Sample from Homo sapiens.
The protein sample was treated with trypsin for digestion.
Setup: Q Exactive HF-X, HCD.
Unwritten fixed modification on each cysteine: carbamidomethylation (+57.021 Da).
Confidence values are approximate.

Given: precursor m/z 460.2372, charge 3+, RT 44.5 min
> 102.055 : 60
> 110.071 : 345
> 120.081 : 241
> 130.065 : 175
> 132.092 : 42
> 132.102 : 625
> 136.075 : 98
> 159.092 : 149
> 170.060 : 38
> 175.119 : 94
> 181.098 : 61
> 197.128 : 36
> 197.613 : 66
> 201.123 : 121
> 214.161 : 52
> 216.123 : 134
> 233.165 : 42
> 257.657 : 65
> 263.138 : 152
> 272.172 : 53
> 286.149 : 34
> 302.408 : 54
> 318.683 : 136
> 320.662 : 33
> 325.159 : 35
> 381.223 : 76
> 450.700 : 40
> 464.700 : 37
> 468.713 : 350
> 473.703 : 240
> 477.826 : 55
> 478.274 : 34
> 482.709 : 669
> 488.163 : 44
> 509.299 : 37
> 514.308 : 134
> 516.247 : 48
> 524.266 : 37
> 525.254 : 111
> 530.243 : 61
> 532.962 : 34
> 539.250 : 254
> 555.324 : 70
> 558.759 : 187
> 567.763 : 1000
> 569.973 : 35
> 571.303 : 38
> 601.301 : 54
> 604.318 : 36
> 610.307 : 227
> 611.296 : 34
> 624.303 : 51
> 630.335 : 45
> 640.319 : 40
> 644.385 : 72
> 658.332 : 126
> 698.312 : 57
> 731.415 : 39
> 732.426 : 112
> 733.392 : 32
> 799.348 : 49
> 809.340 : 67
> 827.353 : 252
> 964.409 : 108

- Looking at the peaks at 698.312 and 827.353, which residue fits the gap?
  Gap 129.041: glutamate (E), residue mass 129.043.

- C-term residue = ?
  Leucine or isoleucine, i.e. L/I.

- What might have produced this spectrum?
  ERGPEEEHLGIL 99%

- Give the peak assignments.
  567.763 = b10++, 482.709 = b8++, 132.102 = y1+, 110.071 = Imm-H, 539.250 = b9++, 827.353 = b7+, 473.703 = b8-H2O++, 558.759 = b10-H2O++, 964.409 = b8+, 809.340 = b7-H2O+, 530.243 = b9-H2O++, 102.055 = a1+, 698.312 = b6+, 624.303 = b11++, 325.159 = b3-H2O+, 286.149 = b2+

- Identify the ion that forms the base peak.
  At m/z 567.763 the ion is b10++, which denotes the first 10 residues (ERGPEEEHLG), charge 2+.

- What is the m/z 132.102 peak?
  The m/z 132.102 peak is y1+, meaning the last residue (L), charge 1+.

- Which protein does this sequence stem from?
  Ceruloplasmin (CP, P00450), residues 438 to 449.